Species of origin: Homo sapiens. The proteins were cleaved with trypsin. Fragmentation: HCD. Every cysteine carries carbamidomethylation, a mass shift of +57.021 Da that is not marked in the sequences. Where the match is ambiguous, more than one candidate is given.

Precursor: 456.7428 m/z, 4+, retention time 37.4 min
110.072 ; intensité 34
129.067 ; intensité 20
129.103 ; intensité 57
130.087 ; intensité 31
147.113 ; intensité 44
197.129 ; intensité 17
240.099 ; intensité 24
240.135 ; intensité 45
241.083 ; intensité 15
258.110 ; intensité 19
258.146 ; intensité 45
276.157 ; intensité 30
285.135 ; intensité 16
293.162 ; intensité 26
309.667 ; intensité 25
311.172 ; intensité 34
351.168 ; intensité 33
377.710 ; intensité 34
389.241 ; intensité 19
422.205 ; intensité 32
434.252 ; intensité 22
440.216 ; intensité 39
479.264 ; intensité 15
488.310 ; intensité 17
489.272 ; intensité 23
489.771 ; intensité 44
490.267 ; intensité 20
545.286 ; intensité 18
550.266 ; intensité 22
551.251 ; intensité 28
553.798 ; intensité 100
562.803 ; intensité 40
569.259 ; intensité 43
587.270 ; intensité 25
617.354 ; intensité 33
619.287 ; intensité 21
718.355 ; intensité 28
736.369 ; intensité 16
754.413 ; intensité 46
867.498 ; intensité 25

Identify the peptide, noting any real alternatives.
EKAEEIEQLHEVIEK - 99%

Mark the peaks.
y1 = 147.113, y2 = 276.157, y3 = 389.241, y4 = 488.310, y5 = 617.354, y6 = 754.413, y6++ = 377.710, y7 = 867.498, y7++ = 434.252, y9++ = 562.803, b2 = 258.146, b5 = 587.270, b12++ = 718.355, y1-H2O = 129.103, y1-NH3 = 130.087, y8-H2O++ = 489.272, y8-NH3++ = 489.771, y9-H2O++ = 553.798, b2-H2O = 240.135, b3-H2O = 311.172, b4-H2O = 440.216, b5-H2O = 569.259, b5-H2O++ = 285.135, internal EQ-H2O = 240.099, internal EQ = 258.110, internal LHEV = 479.264, imm. H = 110.072

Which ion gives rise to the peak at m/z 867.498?
m/z 867.498 is due to y7, that is, the last 7 residues (LHEVIEK), charge 1+.

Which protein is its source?
Pericentrin (PCNT, O95613), residues 1734 to 1748.